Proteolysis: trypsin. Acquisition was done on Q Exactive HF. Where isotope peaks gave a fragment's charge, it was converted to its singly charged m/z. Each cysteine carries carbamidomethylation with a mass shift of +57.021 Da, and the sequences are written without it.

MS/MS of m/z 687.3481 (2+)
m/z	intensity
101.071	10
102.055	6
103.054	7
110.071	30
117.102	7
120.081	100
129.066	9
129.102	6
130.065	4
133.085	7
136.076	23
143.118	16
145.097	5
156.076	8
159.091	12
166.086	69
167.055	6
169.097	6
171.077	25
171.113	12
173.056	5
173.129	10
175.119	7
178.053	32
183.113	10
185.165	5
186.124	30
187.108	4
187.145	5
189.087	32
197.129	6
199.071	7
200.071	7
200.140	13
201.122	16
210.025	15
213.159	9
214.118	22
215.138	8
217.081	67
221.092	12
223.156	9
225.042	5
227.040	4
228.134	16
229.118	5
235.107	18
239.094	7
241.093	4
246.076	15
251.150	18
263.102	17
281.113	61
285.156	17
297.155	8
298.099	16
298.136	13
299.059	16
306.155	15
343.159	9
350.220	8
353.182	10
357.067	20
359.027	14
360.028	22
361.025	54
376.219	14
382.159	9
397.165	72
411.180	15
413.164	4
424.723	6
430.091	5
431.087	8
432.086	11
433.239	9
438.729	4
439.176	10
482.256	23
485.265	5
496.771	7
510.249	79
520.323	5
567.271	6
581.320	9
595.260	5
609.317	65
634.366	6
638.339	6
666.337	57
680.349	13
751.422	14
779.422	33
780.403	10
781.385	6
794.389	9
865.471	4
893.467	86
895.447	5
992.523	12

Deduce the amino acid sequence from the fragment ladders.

The precursor, m/z 687.3481 with charge state 2+, has neutral mass 1372.682 Da.

The y ladder begins at 19.018 (water plus a proton) and is read from the C-terminus:
y1 166.086: +147.068 = F
y2 281.113: +115.027 = D
y3 382.159: +101.046 = T
Spacing between the final y ion and MH+: 991.53 = a gap, not read here

b series, read from the N-terminus, beginning at a proton (1.007):
b? 397.165: +396.158 = a gap, not read here
b? 510.249: +113.084 = L/I
b? 609.317: +99.068 = V
b? 666.337: +57.020 = G
b? 779.422: +113.085 = L/I
b? 893.467: +114.045 = N

b 893.467 plus y 382.159 differs from the neutral mass plus two protons by 99.07 = V

Combined: [gap 396.158]LVGLNVTDF. These steps give only the mass of each gap. Each L may be isoleucine.

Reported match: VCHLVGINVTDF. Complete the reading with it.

VC(+57.02)H accounts for the 396.158 gap (calc. 396.158).
Calculated mass 1372.681 Da; observed 1372.682 Da.

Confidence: very high, 99%
Identified fragments: H immonium (110.07), F immonium (120.08), int GI-CO (143.12), y1 (166.09), int GI (171.11), int VT-CO (173.13), int VT-H2O (183.11), int LV-CO (185.17), int NV-CO (186.12), int TD-CO (189.09), int TD-H2O (199.07), int IN-CO (200.14), int VT (201.12), int LV (213.16), int NV (214.12), int TD (217.08), int HL-CO (223.16), int IN (228.13), int HL (251.15), y2-H2O (263.10), y2 (281.11), int GIN (285.16), int CH (298.10), int HLV (350.22), y3 (382.16), b3 (397.17), int CHL (411.18), a4 (482.26), b9++ (496.77), b4 (510.25), a5 (581.32), b5 (609.32), a6 (638.34), b6 (666.34), a7 (751.42), b7 (779.42), a8 (865.47), b8 (893.47)